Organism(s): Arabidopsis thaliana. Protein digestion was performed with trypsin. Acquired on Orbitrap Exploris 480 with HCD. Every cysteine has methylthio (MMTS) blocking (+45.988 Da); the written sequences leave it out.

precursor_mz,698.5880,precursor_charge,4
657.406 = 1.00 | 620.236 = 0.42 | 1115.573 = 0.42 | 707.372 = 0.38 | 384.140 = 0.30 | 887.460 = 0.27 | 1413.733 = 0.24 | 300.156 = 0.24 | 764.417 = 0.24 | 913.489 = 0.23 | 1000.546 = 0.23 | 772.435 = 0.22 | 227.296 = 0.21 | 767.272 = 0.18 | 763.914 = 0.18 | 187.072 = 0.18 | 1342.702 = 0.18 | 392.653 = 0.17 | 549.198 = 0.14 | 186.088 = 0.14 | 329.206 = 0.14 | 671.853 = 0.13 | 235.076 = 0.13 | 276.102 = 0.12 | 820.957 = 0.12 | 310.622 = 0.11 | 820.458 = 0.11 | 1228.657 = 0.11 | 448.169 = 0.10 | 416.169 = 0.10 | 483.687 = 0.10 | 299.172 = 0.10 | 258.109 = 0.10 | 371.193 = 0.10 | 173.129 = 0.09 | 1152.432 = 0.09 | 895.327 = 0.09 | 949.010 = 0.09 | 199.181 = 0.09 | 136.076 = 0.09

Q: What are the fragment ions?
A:
657.406 → y6
329.206 → y6++
772.435 → y7
887.460 → y8
1000.546 → y9
1115.573 → y10
1228.657 → y11
1342.702 → y12
671.853 → y12++
1413.733 → y13
707.372 → y13++
763.914 → y14++
820.458 → y15++
913.489 → y17++
949.010 → y18++
235.076 → b2
549.198 → b5
620.236 → b6
767.272 → b7
895.327 → b8
1152.432 → b11
186.088 → GQ internal
187.072 → EG internal
258.109 → AGE internal
276.102 → M[Oxidation]Q internal
299.172 → IAN internal
300.156 → GEL internal
371.193 → AGEL internal
764.417 → y14++ isotope
820.957 → y15++ isotope

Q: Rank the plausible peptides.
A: M[Oxidation]SEGQAM[Oxidation]QAGELIANLDLDDPSAVRK (99%)

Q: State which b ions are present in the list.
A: b2, b5, b6, b7, b8 and b11.

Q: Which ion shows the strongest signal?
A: Ion y6 is the peak at m/z 657.406: the last 6 residues (PSAVRK), charge 1+.

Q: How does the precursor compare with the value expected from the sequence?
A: The computed m/z is 698.5864; the error is therefore +2.3 ppm.

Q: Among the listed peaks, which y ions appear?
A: y6, y7, y8, y9, y10, y11, y12, y13, y14, y15, y17 and y18.